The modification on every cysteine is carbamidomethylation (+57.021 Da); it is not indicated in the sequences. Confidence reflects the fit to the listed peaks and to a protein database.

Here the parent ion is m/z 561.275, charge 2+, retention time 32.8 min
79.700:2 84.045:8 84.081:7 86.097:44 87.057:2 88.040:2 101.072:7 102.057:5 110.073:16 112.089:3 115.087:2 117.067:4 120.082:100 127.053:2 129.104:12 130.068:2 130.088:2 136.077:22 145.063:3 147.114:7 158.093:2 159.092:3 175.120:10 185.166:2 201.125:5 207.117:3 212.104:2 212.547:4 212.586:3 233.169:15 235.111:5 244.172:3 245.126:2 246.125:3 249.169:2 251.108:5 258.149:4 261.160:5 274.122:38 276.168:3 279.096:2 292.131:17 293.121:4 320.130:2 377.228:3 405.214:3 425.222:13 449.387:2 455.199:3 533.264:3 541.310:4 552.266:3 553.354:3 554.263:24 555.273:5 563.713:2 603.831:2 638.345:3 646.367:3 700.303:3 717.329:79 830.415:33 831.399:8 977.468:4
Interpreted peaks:
imm. E-H2O	84.045
imm. L/I	86.097
imm. E	102.057
imm. R-NH3	112.089
a2	117.067
imm. F	120.082
b2-H2O	127.053
imm. Y	136.077
b2	145.063
y1-NH3	158.093
y1	175.120
int SF-CO	207.117
int FL-CO	233.169
int SF	235.111
y2-NH3	245.126
int FL	261.160
b3-H2O	274.122
b3	292.131
b4	405.214
y3	425.222
precursor-H2O²⁺	552.266
y4	554.263
y5-NH3	700.303
y5	717.329
y6	830.415
y7	977.468
Likeliest peptide: GSFLYEYSR
Match confidence: high
Modified residues: none
Molecular formula: C52H72N12O16
Calculated monoisotopic mass: 1120.5189 Da
Backbone bonds with an ion: 6 of 8
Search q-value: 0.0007
Neutral mass: 1120.535 Da
Cleavage: one end was not made by the enzyme
Stretches of unproven order: G1-S2, Y7-S8

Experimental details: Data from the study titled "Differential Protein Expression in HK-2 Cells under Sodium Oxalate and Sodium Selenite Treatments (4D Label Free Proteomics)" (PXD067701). Species of origin: Homo sapiens. Conditions of this sample: strain: HK-2; material: cells. Proteins were cut into peptides with trypsin. The measurements used Q Exactive as the mass spectrometer and HCD for fragmentation.